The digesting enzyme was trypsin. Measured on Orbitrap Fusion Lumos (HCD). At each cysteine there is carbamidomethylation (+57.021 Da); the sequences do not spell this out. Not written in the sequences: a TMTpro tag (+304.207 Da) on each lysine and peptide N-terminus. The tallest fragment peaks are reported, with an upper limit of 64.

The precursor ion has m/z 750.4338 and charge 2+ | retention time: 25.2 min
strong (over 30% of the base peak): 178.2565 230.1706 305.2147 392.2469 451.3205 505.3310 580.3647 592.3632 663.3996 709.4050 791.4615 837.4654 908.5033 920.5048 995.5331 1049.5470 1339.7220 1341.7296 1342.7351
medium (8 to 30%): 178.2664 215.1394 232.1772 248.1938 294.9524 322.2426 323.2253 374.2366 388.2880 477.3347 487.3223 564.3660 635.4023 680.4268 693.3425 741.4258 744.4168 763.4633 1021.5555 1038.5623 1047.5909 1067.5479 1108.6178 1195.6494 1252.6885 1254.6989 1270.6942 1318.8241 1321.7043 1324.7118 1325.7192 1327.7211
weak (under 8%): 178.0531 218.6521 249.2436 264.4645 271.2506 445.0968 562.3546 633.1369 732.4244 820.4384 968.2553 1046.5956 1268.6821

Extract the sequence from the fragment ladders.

The precursor appears at m/z 750.4338 with charge 2+; its neutral mass is 1498.853 Da.

The y ladder begins at 19.018 (water plus a proton) and is read from the C-terminus:
y1 451.3205: +432.3027 = K(+304.21)
y2 580.3647: +129.0442 = E
y3 709.4050: +129.0403 = E
y4 837.4654: +128.0604 = Q
y5 908.5033: +71.0379 = A
y6 995.5331: +87.0298 = S
y7 1108.6178: +113.0847 = L/I
How far from the last y ion to MH+? 391.24 = S with the terminal +304.21

b ions read from the N-terminal end; the starting point is a proton (1.007):
b1 392.2469: +391.2396 = S with the terminal +304.21
b2 505.3310: +113.0841 = L/I
b3 592.3632: +87.0322 = S
b4 663.3996: +71.0364 = A
b5 791.4615: +128.0619 = Q
b6 920.5048: +129.0433 = E
b7 1049.5470: +129.0422 = E
Subtract the last b ion from the whole peptide (MH+, less water): 432.30 = K(+304.21)

The peptide assignment is SLSAQEEK, for which the calculated mass is 1498.849 Da. The steps do not tell L from I, so the letters chosen there are not shown by the ladders.

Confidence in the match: almost certain, 99%
Explained peaks:
m/z 451.3205: y1
m/z 580.3647: y2
m/z 709.4050: y3
m/z 837.4654: y4
m/z 908.5033: y5
m/z 995.5331: y6
m/z 1108.6178: y7
m/z 392.2469: b1
m/z 505.3310: b2
m/z 592.3632: b3
m/z 663.3996: b4
m/z 791.4615: b5
m/z 920.5048: b6
m/z 1049.5470: b7
m/z 562.3546: y2-H2O
m/z 820.4384: y4-NH3
m/z 487.3223: b2-H2O
m/z 477.3347: a2
m/z 564.3660: a3
m/z 635.4023: a4
m/z 763.4633: a5
m/z 1021.5555: a7
m/z 741.4258: precursor-H2O²⁺
m/z 305.2147: intact tag